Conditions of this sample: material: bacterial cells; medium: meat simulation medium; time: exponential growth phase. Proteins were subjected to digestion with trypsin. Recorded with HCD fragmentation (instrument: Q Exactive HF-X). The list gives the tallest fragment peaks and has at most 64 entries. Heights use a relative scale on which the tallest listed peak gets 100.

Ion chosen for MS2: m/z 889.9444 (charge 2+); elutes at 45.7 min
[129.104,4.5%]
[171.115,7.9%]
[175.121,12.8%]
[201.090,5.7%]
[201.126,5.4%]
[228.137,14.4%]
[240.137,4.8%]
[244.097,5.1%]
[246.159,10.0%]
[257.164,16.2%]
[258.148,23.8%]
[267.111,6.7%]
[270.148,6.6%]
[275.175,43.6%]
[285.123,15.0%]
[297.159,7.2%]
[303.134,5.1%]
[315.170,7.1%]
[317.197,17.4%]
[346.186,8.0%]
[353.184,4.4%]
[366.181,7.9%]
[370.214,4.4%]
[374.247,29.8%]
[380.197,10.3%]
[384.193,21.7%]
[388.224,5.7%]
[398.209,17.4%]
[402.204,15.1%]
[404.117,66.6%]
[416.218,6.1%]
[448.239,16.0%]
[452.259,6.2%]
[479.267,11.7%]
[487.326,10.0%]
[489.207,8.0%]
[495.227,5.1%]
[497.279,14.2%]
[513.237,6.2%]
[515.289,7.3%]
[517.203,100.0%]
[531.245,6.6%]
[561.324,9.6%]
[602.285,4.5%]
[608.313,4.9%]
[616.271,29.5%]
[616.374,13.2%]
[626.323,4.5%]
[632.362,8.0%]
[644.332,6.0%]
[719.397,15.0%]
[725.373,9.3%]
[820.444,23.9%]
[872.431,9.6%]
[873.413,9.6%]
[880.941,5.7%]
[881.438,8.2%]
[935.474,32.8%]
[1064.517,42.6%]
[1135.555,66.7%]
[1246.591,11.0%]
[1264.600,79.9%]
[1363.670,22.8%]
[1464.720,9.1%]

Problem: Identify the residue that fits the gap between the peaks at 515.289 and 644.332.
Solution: The step is 129.043; glutamate (E) has residue mass 129.043 and matches it.

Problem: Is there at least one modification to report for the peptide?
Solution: No, none to report.

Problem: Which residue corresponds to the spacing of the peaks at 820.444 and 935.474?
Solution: The distance between the peaks is 115.030, which fits the residue mass of aspartate (D), 115.027.

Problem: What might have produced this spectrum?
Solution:
* IGGSTVEAEDTSALMAAR [99%]

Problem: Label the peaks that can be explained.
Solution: 175.121 y1 | 246.159 y2 | 317.197 y3 | 448.239 y4 | 561.324 y5 | 632.362 y6 | 719.397 y7 | 820.444 y8 | 935.474 y9 | 1064.517 y10 | 1135.555 y11 | 1264.600 y12 | 1363.670 y13 | 1464.720 y14 | 171.115 b2 | 228.137 b3 | 315.170 b4 | 416.218 b5 | 515.289 b6 | 644.332 b7 | 1246.591 y12-18 | 297.159 b4-18 | 398.209 b5-18 | 497.279 b6-18 | 626.323 b7-18 | 388.224 a5 | 880.941 prec-18(2+) | 881.438 prec-17(2+) | 201.090 internal EA | 201.126 internal TV | 303.134 internal GGST

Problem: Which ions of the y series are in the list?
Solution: y1, y2, y3, y4, y5, y6, y7, y8, y9, y10, y11, y12, y13 and y14.

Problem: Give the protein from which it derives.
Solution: D-3-phosphoglycerate dehydrogenase (KII88_03670, A0AB35FYQ2, Leuconostoc gelidum), residues 270 to 287 (other genes whose proteins hold it: 2).